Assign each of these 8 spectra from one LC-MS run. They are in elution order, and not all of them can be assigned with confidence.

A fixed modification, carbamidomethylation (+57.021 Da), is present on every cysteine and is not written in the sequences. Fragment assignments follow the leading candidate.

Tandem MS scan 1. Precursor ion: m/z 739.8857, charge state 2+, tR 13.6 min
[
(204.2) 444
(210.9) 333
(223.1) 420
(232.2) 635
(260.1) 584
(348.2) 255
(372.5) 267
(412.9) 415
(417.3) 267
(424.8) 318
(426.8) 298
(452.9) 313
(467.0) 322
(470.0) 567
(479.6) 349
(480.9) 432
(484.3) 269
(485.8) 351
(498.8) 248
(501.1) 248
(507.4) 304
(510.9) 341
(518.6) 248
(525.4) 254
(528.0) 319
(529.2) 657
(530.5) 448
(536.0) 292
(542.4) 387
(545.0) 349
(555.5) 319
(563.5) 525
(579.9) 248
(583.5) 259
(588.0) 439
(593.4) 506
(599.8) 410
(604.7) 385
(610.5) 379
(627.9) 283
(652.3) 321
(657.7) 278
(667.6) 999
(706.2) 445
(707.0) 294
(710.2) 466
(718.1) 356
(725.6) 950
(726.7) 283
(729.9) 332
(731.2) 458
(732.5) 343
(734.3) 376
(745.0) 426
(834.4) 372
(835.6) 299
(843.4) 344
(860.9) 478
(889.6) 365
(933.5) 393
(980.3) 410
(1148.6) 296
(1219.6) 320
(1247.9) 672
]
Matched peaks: 204.2 (y2), 232.2 (a2), 260.1 (b2), 529.2 (b5-NH3), 610.5 (y13(2+)), 706.2 (y8), 731.2 (p-H2O(2+)), 834.4 (y9), 933.5 (y10), 1148.6 (y12), 1219.6 (y13)
Assignment: CVATNVKGSATSVGK
Confidence: 0.75

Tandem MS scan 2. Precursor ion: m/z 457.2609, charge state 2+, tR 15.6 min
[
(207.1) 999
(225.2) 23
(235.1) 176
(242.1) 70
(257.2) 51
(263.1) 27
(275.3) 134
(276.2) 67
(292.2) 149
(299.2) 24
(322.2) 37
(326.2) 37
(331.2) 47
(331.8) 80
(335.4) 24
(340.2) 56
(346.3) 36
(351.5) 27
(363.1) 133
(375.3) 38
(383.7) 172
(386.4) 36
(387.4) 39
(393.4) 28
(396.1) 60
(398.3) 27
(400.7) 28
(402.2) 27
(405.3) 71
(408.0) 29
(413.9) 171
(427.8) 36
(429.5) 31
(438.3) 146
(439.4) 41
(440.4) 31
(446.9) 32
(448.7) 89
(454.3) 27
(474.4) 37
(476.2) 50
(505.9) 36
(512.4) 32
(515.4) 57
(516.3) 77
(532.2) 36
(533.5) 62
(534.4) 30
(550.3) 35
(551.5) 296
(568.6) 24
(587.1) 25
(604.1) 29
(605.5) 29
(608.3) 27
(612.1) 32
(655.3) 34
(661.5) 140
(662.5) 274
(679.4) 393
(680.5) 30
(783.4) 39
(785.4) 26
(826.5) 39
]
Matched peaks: 207.1 (a2), 235.1 (b2), 257.2 (y2-H2O), 275.3 (y2), 363.1 (b3), 413.9 (y6(2+)), 438.3 (y3), 439.4 (y3 M+1), 476.2 (b4), 551.5 (y4), 662.5 (y5-NH3), 679.4 (y5), 680.5 (y5 M+1), 826.5 (y6)
Assignment: SFQLYKK
Confidence: 0.95
Calculated monoisotopic mass: 912.5069 Da
Intensity explained: 56%

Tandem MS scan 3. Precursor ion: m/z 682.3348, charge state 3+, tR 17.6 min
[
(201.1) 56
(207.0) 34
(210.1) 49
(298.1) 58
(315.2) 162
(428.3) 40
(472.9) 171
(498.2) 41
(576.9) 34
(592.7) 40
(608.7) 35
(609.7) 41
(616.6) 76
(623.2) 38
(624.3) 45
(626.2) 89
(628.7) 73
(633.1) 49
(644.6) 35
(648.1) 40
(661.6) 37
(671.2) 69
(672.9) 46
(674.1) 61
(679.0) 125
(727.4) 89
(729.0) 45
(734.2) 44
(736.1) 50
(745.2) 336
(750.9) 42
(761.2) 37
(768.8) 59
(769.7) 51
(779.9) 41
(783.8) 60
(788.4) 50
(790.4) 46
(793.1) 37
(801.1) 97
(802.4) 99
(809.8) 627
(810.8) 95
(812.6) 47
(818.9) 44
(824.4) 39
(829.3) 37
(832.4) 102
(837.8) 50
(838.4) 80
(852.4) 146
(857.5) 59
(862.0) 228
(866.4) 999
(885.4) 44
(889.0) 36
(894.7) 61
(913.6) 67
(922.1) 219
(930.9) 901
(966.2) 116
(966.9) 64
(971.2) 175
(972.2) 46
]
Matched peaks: 298.1 (b3-NH3), 315.2 (b3), 428.3 (b4), 745.2 (y12(2+)), 788.4 (y6), 809.8 (y13(2+)), 866.4 (y14(2+)), 930.9 (y15(2+)), 966.2 (y16(2+))
Assignment: NAELEEELEAERNSRQK
Confidence: 0.90
Calculated monoisotopic mass: 2043.9821 Da
Intensity explained: 47%

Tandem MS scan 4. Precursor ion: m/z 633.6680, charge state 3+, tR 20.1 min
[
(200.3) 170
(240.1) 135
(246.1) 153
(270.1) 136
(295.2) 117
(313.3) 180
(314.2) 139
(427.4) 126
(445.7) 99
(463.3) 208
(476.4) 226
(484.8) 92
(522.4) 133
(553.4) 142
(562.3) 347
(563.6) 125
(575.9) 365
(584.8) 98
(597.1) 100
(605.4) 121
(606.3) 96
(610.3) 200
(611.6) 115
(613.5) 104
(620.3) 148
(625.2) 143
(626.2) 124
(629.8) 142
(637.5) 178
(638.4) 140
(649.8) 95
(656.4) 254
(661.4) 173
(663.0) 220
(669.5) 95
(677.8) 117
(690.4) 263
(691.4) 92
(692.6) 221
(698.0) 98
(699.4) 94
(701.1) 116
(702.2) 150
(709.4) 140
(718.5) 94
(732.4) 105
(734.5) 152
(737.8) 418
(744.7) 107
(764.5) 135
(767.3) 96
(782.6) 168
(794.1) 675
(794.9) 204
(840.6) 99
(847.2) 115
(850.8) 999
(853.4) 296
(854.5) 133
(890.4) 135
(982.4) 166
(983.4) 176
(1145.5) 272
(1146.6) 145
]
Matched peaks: 200.3 (b2), 246.1 (y2), 295.2 (b3-H2O), 313.3 (b3), 427.4 (y7(2+)), 476.4 (y4), 575.9 (b15(3+)), 605.4 (b10(2+)), 610.3 (y15(3+)), 637.5 (y10(2+)), 663.0 (b11(2+)), 690.4 (y6), 691.4 (y6 M+1), 702.2 (y11(2+)), 737.8 (y12(2+)), 794.1 (y13(2+)), 850.8 (y14(2+)), 853.4 (y7), 854.5 (y7 M+1), 982.4 (y8), 1145.5 (y9), 1146.6 (y9 M+1)
Assignment: AKILAEKYEYDVTEAR
Confidence: 0.99
Calculated monoisotopic mass: 1897.9785 Da
Intensity explained: 50%

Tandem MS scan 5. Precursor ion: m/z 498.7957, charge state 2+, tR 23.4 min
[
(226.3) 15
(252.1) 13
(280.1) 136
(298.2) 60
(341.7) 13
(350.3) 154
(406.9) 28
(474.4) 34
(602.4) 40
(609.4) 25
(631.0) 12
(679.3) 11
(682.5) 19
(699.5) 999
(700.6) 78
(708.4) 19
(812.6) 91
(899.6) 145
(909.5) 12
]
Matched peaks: 280.1 (b3-H2O), 298.2 (b3), 350.3 (y6(2+)), 474.4 (y4), 602.4 (y5), 682.5 (y6-NH3), 699.5 (y6), 700.6 (y6 M+1), 899.6 (y8)
Assignment: PTVPKADIR
Confidence: 0.85
Calculated monoisotopic mass: 995.5764 Da
Intensity explained: 87%

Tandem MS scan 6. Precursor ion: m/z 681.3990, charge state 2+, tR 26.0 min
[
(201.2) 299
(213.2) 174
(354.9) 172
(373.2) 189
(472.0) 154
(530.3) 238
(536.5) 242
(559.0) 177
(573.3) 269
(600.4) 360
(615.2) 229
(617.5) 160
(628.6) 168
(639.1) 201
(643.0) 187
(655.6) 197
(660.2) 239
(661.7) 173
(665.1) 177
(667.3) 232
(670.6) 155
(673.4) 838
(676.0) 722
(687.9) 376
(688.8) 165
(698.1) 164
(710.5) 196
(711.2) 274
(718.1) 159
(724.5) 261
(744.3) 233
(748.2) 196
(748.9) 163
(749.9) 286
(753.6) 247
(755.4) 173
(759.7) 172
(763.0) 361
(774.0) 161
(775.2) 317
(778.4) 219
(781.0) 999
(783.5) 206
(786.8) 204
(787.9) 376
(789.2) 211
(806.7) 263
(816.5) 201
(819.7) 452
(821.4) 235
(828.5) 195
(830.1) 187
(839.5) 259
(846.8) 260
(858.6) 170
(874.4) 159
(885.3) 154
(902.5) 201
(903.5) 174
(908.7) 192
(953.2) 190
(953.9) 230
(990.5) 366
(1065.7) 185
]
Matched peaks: nothing assigned
Assignment: no peptide assigned

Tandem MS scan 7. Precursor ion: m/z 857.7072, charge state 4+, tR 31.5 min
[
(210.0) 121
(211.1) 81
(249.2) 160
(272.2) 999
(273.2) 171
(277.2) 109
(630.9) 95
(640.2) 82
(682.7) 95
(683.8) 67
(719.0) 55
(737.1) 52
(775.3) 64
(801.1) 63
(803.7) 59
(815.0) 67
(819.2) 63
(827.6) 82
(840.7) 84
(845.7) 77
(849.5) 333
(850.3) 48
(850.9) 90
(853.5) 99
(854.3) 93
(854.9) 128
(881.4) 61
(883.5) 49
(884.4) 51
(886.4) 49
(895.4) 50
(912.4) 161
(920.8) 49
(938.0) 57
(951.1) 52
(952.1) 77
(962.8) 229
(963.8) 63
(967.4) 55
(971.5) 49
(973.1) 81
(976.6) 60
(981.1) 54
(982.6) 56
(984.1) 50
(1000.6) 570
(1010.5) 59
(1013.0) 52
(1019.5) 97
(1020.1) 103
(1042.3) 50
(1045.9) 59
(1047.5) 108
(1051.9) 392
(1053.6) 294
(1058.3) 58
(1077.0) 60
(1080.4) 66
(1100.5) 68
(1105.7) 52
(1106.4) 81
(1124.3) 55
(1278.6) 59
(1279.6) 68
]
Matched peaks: 249.2 (a2), 272.2 (y2), 277.2 (b2), 640.2 (b11(2+)), 682.7 (y12(2+)), 803.7 (b14(2+)), 819.2 (y15(2+)), 827.6 (y23(3+)), 853.5 (p-H2O(4+)), 883.5 (y16(2+)), 886.4 (y8), 912.4 (y17(2+)), 962.8 (y18(2+)), 1019.5 (y19(2+)), 1278.6 (b11)
Assignment: IYSTTIRIDQSILTGESVSVIKHTDSVPDPR
Confidence: 0.95
Calculated monoisotopic mass: 3426.7995 Da
Intensity explained: 33%

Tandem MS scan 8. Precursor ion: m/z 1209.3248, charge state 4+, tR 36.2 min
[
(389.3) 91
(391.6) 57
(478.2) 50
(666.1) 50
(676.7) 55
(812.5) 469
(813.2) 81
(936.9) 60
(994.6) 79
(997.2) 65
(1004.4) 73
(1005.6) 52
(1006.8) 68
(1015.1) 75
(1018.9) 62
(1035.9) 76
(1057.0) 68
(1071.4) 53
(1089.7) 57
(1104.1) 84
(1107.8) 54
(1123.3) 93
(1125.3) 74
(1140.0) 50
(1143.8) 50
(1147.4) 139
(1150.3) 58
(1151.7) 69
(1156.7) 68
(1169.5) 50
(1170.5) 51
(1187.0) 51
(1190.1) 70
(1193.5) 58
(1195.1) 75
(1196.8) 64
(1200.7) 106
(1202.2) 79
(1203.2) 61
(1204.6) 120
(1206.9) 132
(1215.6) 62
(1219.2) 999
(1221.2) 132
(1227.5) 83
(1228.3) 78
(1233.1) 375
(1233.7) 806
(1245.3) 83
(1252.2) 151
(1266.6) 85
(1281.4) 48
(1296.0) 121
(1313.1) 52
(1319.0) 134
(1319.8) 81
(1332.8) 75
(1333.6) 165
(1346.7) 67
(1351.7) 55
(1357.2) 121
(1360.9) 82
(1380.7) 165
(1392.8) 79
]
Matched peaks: nothing assigned
Assignment: no reliable match

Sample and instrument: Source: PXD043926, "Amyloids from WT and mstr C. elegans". Sample origin: Caenorhabditis elegans. Conditions of this sample: strain: N2; genotype: wild type; material: whole worms; time: young adult; extract: amyloid enrichment (water-recovered, NaCl-precipitated insoluble fraction). Digest: trypsin. Instrument: Orbitrap Fusion Lumos; fragmentation: HCD. Expect fragment mass errors of up to 0.5 m/z.